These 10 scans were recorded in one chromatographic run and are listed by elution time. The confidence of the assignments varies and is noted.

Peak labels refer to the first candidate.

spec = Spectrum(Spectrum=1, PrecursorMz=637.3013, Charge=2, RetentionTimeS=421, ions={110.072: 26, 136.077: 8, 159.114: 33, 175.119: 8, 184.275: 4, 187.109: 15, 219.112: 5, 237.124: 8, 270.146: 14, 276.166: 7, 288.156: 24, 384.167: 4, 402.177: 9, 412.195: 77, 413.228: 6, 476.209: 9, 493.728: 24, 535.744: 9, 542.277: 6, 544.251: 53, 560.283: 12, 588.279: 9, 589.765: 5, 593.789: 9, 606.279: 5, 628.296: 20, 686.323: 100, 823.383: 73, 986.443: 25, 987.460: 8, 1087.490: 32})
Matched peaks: y1 175.119 | y2 276.166 | y3 413.228 | y6 686.323 | y7 823.383 | y7(2+) 412.195 | y8 986.443 | y8(2+) 493.728 | y9 1087.490 | y9(2+) 544.251 | y10(2+) 593.789 | b2 187.109 | b3 288.156 | b5 588.279 | y9-NH3(2+) 535.744 | b3-H2O 270.146 | a2 159.114 | a5 560.283 | parent-H2O(2+) 628.296 | int. TYH-H2O 384.167 | int. TYH 402.177 | imm(H) 110.072 | imm(Y) 136.077
Peptide call: SVTYHGSEHTR
ID confidence: almost certain, 99%
Molecular formula: C53H80N18O19; Share of listed intensity explained: 92%; Source protein: HD domain-containing protein (SAMN02745219_02159, A0A1M6I0J0); Location: 38-48; Neutral mass: 1272.588 Da; Stretches of unproven order: G6-E8

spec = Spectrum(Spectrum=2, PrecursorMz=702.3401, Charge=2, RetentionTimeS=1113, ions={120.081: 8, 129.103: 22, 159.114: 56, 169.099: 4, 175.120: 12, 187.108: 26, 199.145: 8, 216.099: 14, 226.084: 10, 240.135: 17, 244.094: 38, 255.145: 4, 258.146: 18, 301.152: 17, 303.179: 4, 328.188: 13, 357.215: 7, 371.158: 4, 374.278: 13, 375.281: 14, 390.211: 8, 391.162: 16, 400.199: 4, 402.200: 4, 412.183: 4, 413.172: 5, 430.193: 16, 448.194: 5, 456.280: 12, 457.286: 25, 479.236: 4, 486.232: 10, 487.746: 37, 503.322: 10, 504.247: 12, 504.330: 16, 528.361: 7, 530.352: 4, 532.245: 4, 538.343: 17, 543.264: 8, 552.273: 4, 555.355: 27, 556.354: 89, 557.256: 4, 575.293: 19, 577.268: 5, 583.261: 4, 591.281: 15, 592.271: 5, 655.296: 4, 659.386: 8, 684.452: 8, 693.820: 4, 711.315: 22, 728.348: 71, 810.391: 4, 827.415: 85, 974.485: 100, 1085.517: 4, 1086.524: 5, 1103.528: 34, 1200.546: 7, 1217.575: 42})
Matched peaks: y1 175.120 | y2 303.179 | y3 390.211 | y5 575.293 | y6 728.348 | y7 827.415 | y8 974.485 | y8(2+) 487.746 | y9 1103.528 | y9(2+) 552.273 | y10 1217.575 | b2 187.108 | b3 301.152 | b4 430.193 | b5 577.268 | y6-NH3 711.315 | y7-NH3 810.391 | y8-NH3(2+) 479.236 | y9-H2O 1085.517 | y9-H2O(2+) 543.264 | y10-NH3 1200.546 | b2-H2O 169.099 | b4-H2O 412.183 | b4-NH3 413.172 | a2 159.114 | a4 402.200 | parent-NH3(2+) 693.820 | int. SQ 216.099 | int. NE-H2O 226.084 | int. NE 244.094 | int. NEF 391.162 | int. FVH[Oxidation] 400.199 | imm(F) 120.081 | y9-H2O isotope 1086.524
Peptide call: SVNEFVH[Oxidation]ANSQR
ID confidence: more likely than not, 75%
Neutral mass: 1402.666 Da

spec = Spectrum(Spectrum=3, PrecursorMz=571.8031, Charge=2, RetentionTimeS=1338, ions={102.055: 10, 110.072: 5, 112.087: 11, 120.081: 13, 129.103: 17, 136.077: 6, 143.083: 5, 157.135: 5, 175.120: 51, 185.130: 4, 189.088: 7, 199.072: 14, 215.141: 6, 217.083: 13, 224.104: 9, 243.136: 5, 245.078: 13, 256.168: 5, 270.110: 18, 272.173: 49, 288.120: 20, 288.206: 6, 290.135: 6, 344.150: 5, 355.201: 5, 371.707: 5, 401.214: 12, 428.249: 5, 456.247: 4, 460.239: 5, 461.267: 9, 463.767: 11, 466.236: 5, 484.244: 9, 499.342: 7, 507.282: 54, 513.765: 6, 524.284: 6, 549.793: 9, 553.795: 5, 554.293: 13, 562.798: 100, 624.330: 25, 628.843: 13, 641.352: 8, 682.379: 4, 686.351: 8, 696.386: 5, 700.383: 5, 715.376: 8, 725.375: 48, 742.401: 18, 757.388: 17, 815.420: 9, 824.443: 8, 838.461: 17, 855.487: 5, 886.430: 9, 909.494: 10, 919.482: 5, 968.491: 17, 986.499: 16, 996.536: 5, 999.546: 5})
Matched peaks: y1 175.120 | y2 272.173 | y6 686.351 | y7 757.388 | y8 886.430 | b2 143.083 | b3 256.168 | b5 456.247 | imm(E) 102.055 | imm(R-NH3) 112.087
Peptide call: AALEALDADPR with an M+1 precursor
ID confidence: almost certain, 99%
Molecular formula: C48H80N14O18; Share of listed intensity explained: 20%; Source protein: Haloacid dehalogenase superfamily, subfamily IA, variant 3 with third motif having DD or ED/haloacid dehalogenase superfamily, subfamily IA, variant 1 with third motif having Dx(3-4)D or Dx(3-4)E (SAMN02745219_02056, A0A1M6HN82); Location: 131-141; Neutral mass: 1141.592 Da (M+1 peak); Stretches of unproven order: L6-D9

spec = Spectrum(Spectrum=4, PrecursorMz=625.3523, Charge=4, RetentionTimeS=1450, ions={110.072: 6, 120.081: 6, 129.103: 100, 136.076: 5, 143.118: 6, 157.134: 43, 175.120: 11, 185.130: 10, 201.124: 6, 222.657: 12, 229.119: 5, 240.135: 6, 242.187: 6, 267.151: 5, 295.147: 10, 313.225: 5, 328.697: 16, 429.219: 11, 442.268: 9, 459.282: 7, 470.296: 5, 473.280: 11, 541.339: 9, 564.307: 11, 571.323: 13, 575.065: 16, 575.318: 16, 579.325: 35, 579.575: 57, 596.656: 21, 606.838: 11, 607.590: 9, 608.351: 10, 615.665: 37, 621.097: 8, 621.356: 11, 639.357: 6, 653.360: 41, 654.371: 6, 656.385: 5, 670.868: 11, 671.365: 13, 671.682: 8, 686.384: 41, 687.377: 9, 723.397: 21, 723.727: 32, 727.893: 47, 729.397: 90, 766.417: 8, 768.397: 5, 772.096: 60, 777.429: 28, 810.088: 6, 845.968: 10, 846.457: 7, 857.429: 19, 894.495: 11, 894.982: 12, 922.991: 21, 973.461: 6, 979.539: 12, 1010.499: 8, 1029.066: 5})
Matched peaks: y1 175.120 | y3(2+) 222.657 | y5 656.385 | y5(2+) 328.697 | y10(2+) 571.323 | y11(2+) 606.838 | y12(2+) 670.868 | y20(3+) 723.727 | y21(3+) 766.417 | y21(4+) 575.065 | b2 201.124 | b11(2+) 579.325 | y5-NH3 639.357 | y6-NH3 768.397 | imm(H) 110.072 | y21(4+) isotope 575.318 | y12(2+) isotope 671.365
Peptide call: SLKEVLGGHVHQAGSLVEPDRLR with an M+1 precursor
ID confidence: highly likely, 90%
Molecular formula: C108H181N35O33; Share of listed intensity explained: 20%; Source protein: Alanine--tRNA ligase (alaS, A0A6N7IQ18); Location: 573-595; Neutral mass: 2497.380 Da (M+1 peak); Stretches of unproven order: S1-L2, E4-H11, G14-E18, P19-D20, R21-L22

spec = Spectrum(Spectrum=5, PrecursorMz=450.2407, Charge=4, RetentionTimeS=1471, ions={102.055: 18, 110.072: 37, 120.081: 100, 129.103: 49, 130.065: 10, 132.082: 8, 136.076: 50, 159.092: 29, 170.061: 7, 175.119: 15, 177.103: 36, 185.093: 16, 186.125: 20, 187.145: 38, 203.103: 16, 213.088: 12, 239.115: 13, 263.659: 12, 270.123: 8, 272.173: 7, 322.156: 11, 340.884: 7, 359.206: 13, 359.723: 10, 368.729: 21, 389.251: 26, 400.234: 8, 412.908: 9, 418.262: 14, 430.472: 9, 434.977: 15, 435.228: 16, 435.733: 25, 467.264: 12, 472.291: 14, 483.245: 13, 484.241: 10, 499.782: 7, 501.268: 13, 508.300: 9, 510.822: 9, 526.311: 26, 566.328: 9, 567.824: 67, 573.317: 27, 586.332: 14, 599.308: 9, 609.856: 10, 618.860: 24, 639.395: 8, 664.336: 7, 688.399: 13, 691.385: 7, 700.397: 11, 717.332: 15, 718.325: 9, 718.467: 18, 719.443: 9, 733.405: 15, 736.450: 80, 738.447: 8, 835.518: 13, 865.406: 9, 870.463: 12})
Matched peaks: y1 175.119 | y3 389.251 | y4 526.311 | y4(2+) 263.659 | y5 639.395 | y6 736.450 | y6(2+) 368.729 | y7 835.518 | y7(2+) 418.262 | y9(2+) 510.822 | y9(3+) 340.884 | y11(2+) 609.856 | y12(2+) 691.385 | y3-H2O(2+) 186.125 | y4-H2O 508.300 | y6-H2O(2+) 359.723 | b2-H2O 213.088 | a2 203.103 | imm(E) 102.055 | imm(H) 110.072 | imm(Y) 136.076 | imm(W) 159.092
Peptide call: TEWYSE[Dehydrated]GKVPLHTLR
ID confidence: less likely, 30%
Runners-up: T[Dehydrated]EWYSEGKVPLHTLR - less likely, 20%; TE[Dehydrated]WYSEGKVPLHTLR - less likely, 20%; TEWYS[Dehydrated]EGKVPLHTLR - less likely, 20%
The fragments leave the site open.
Neutral mass: 1796.934 Da

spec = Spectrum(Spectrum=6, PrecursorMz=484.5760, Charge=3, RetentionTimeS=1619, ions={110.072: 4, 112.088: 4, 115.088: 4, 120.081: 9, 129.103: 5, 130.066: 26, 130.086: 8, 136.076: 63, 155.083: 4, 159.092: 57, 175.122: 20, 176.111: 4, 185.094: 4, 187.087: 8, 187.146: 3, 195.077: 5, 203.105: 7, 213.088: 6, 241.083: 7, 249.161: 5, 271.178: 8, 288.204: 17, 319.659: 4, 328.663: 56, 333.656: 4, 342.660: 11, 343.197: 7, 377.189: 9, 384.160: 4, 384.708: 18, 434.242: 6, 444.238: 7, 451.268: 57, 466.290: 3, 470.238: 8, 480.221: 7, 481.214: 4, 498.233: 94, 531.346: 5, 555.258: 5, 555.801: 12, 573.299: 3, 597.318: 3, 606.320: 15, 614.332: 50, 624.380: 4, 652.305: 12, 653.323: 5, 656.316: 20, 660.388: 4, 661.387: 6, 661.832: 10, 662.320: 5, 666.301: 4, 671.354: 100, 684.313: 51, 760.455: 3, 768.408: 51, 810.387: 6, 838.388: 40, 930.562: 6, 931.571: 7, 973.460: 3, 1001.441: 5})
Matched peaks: y1 175.122 | y2 288.204 | y3 451.268 | y4 614.332 | y5 671.354 | y6 768.408 | y6(2+) 384.708 | y8(2+) 555.801 | y9(2+) 606.320 | y10(2+) 661.832 | b2 241.083 | b4 498.233 | b5 684.313 | b5(2+) 342.660 | b7 838.388 | y2-NH3 271.178 | y3-NH3 434.242 | y9-H2O(2+) 597.318 | y10-NH3(2+) 653.323 | b4-H2O 480.221 | b5-H2O 666.301 | b5-H2O(2+) 333.656 | a2 213.088 | a4 470.238 | a5 656.316 | a7 810.387 | int. PG 155.083 | int. GYY 384.160 | int. TRW 444.238 | int. PGYY 481.214 | imm(R-NH3) 112.088 | imm(Y) 136.076 | imm(W) 159.092
Peptide call: EE[Dehydrated]TRWPGYYIR
ID confidence: about even, 50%
Runners-up: EET[Dehydrated]RWPGYYIR - less likely, 20%; E[Dehydrated]ETRWPGYYIR - less likely, 15%
The fragments leave the site open.
Neutral mass: 1450.706 Da

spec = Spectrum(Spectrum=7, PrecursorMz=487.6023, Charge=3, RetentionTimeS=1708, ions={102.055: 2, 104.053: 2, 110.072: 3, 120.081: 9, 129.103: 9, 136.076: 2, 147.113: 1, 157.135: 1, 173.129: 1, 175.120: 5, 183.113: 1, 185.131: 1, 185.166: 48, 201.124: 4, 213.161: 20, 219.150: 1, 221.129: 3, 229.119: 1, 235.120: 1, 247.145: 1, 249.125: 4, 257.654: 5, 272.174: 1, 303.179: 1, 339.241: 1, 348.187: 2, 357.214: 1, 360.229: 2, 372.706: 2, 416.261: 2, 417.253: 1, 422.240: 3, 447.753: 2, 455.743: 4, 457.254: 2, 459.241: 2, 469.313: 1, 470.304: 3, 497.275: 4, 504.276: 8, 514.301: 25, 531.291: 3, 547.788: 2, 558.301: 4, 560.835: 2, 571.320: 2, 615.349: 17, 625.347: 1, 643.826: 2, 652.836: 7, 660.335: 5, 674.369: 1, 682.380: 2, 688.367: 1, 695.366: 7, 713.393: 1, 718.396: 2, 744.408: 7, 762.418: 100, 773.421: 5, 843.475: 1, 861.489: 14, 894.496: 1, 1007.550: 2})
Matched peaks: y1 175.120 | y3 303.179 | y4 416.261 | y5 531.291 | y6 660.335 | y7 773.421 | y8(2+) 455.743 | y9 1007.550 | y9(2+) 504.276 | y10(2+) 547.788 | b2 185.131 | a2 157.135 | imm(E) 102.055 | imm(H) 110.072
Peptide call: ALS[Dehydrated]LSPHLEDLAGR
ID confidence: less likely, 35%
Neutral mass: 1459.785 Da

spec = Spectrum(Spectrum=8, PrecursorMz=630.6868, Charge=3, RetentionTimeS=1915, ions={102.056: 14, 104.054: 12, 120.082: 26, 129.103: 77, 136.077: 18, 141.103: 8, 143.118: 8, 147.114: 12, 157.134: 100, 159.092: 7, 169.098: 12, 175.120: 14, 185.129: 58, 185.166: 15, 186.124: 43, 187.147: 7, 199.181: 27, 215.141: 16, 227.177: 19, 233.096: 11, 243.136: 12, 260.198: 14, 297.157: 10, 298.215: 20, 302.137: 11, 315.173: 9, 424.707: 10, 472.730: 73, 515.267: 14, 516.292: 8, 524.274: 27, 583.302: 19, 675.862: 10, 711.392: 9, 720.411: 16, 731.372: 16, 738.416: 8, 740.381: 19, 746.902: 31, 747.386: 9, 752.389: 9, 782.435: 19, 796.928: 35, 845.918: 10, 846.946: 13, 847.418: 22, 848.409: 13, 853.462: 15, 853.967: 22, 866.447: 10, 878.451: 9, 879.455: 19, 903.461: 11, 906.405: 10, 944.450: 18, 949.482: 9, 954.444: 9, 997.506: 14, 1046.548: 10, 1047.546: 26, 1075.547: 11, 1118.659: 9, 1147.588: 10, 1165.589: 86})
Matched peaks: y1 147.114 | y2 260.198 | y3(2+) 187.147 | y5 738.416 | y6 853.462 | y8 997.506 | y10 1165.589 | y10(2+) 583.302 | y12(2+) 675.862 | y13(2+) 740.381 | y14(2+) 796.928 | b2 185.129 | b3 298.215 | y1-H2O 129.103 | y10-H2O 1147.588 | y13-H2O(2+) 731.372 | a2 157.134 | imm(E) 102.056 | imm(Y) 136.077 | imm(W) 159.092
Peptide call: AIILEGKPAGSDW[Oxidation]YLLK
ID confidence: more likely than not, 70%
Neutral mass: 1889.039 Da

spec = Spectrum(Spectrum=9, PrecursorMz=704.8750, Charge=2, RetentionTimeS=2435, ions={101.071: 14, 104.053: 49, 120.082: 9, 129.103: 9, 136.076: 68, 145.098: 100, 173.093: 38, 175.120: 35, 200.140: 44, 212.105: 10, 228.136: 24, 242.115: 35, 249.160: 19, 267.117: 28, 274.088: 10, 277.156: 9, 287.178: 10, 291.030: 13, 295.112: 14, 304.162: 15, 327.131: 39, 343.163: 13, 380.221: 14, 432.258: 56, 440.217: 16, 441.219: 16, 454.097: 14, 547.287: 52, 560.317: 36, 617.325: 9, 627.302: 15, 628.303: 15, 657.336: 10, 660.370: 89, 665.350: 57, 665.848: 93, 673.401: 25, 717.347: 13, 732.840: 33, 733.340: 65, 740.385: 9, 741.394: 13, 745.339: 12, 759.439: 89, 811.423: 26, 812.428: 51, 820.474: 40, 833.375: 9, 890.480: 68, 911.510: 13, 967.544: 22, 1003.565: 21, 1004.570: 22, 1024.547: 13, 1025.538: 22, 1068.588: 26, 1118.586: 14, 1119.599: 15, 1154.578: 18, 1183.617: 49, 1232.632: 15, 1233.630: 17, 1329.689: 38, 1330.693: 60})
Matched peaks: y1 175.120 | y2 304.162 | y3 441.219 | y4 627.302 | y5 740.385 | y6 811.423
Peptide call: AALENVALWHER
ID confidence: highly likely, 90%
Molecular formula: C63H97N19O18; Share of listed intensity explained: 6%; Source protein: Adenylosuccinate lyase (SAMN02745219_02436, A0A1M6IVM6); Location: 290-301; Neutral mass: 1407.735 Da; Stretches of unproven order: A1-V6

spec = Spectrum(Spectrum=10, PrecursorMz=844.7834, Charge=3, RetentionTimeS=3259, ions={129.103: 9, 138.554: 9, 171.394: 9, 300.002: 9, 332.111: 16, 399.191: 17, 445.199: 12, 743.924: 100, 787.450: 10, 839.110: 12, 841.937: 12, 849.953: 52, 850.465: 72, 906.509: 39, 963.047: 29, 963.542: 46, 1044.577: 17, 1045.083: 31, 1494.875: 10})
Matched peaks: y12(2+) 743.924 | y14(2+) 849.953 | y15(2+) 906.509 | y16(2+) 963.047 | y17(2+) 1044.577 | b3 332.111 | b4 445.199 | parent-NH3(3+) 839.110 | y16(2+) isotope 963.542 | y17(2+) isotope 1045.083
Peptide call: ESDIYLLPDPATFVVFPWR[Methyl]PR
ID confidence: less likely, 30%
Neutral mass: 2531.328 Da

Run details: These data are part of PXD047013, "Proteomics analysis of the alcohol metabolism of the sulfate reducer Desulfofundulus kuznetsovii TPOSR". The analysed material came from Desulfofundulus sp. TPOSR. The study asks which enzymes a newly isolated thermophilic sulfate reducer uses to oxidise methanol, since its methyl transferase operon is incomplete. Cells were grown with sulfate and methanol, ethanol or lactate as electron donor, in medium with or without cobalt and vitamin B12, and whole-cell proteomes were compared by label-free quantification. Recorded for this sample: strain: TPOSR (DSM 110707); genome: GCF_011393055.1; material: cells; treatment: lactate (20 mM) as electron donor; time: mid-exponential phase. Proteins were proteolysed with trypsin. Tandem mass spectra were obtained on Orbitrap Exploris 480 by means of HCD fragmentation.